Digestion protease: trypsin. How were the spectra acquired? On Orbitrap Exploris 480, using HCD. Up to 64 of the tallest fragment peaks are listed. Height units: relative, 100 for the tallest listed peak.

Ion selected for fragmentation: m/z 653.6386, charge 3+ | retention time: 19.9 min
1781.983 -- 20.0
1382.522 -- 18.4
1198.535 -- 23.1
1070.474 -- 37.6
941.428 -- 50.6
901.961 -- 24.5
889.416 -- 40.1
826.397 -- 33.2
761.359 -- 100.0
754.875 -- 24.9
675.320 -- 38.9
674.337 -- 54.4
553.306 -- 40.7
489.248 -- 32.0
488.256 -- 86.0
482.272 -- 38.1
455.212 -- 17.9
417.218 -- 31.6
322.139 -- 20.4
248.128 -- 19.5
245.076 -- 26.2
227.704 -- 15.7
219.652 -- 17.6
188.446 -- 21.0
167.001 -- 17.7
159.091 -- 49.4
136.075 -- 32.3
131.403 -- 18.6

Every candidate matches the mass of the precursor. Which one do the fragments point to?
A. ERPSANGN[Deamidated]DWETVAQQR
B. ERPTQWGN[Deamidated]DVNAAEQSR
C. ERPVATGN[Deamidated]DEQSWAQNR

C

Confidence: good
Assigned peaks: 417.218 is y3+ +QNR | 488.256 is y4+ +A | 674.337 is y5+ +W | 761.359 is y6+ +S | 889.416 is y7+ +Q | 482.272 is b4+ | 553.306 is b5+ +A | 826.397 is b8+ +TGN[Deamidated] | 941.428 is b9+ +D | 1070.474 is b10+ +E | 1198.535 is b11+ +Q | 245.076 is int. DE | 159.091 is Imm-W